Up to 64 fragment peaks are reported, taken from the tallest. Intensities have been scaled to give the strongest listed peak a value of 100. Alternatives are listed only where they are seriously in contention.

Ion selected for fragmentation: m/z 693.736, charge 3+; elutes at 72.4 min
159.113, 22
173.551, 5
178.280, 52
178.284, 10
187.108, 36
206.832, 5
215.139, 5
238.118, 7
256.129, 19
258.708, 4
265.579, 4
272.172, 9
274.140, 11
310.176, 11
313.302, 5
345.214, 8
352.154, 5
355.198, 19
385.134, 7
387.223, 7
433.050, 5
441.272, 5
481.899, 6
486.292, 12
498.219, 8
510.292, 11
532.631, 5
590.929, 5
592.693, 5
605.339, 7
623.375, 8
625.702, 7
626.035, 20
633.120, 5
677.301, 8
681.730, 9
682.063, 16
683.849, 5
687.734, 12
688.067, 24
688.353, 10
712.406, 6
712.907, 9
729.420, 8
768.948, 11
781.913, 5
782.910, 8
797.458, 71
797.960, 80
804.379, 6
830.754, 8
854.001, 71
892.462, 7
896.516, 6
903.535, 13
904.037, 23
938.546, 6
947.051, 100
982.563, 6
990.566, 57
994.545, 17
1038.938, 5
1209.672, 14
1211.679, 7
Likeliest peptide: VSSVLGLTISKEELISIYK [0.99]
Modified residues: none
Elemental formula: C95H163N21O30
Theoretical neutral mass: 2078.1875 Da
Matched intensity: 69%
Cleavages seen: 12 of 18
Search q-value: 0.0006
Measured neutral mass: 2078.186 Da
Matched peaks: y2 310.176, y4 510.292, y5 623.375, y8 994.545, y10 1209.672, y10++ 605.339, y12++ 712.406, y13++ 768.948, y14++ 797.458, y15++ 854.001, y16++ 903.535, y17++ 947.051, y18++ 990.566, b2 187.108, b3 274.140, b5 486.292, y17-NH3++ 938.546, b3-H2O 256.129, b4-H2O 355.198, a2 159.113, precursor-H2O+++ 687.734, precursor-NH3+++ 688.067, int. LT 215.139, int. SSVL 387.223, y12++ 13C 712.907, y14++ 13C 797.960, y16++ 13C 904.037

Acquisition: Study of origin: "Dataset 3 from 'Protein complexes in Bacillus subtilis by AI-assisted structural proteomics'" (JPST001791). Species: Bacillus subtilis subsp. subtilis str. 168. Cells crosslinked in suspension with DSSO, lysed; soluble proteome fractionated by protein SEC into pools; tryptic digestion; crosslinked peptides enriched by SCX and separated by peptide SEC; Orbitrap Fusion Lumos or Q Exactive HF LC-MS/MS. Experimental condition: strain: 168; material: cells, soluble proteome; treatment: in-cell crosslinking with DSSO; extract: crosslinked peptides enriched by cation exchange and size exclusion chromatography. The digesting enzyme was trypsin. Analysis was carried out on Orbitrap Fusion Lumos.